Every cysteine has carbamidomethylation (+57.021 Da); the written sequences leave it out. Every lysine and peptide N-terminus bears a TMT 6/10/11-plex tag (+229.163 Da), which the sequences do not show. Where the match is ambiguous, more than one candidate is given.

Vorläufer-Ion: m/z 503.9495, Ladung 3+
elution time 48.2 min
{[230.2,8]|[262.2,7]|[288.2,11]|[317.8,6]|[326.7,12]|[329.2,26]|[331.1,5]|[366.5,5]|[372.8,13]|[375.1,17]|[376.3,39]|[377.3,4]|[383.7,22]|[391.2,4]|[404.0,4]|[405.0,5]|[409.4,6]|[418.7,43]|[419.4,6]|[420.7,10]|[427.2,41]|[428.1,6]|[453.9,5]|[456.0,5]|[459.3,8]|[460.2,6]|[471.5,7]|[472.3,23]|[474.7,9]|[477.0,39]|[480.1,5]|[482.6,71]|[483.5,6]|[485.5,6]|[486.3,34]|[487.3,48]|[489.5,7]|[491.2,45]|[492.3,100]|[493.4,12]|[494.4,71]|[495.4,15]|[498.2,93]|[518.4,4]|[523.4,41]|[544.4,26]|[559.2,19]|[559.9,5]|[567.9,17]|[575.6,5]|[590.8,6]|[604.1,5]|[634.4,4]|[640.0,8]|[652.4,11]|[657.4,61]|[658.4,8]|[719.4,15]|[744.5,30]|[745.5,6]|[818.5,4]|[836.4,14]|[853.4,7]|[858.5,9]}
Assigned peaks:
376.3,y1
523.4,y2
262.2,y2++
652.4,y3
326.7,y3++
383.7,y4++
853.4,y5
427.2,y5++
544.4,b3
657.4,b4
329.2,b4++
744.5,b5
372.8,b5++
858.5,b6
494.4,b7++
567.9,b8++
634.4,y3-H2O
498.2,precursor-H2O+++
377.3,y1 iso1
658.4,b4 iso1
745.5,b5 iso1
Call: SNILSNEM[+15.9949]K
Certainty: secure
Modifications: oxidation on M8 | Precursor error: -0.5 ppm | Intensity explained: 45% | Bonds covered: 6 of 8 | Protein's organism: Homo sapiens | Neutral mass: 1508.827 Da | Residues whose order the peaks leave open: S1-I3

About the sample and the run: The sample comes from Homo sapiens. Recorded for this sample: fraction: 5. Protease used: trypsin. The peptide ions were fragmented by CID; the mass spectrometer was Orbitrap Fusion Lumos. Fragment m/z values are accurate only to about 0.5.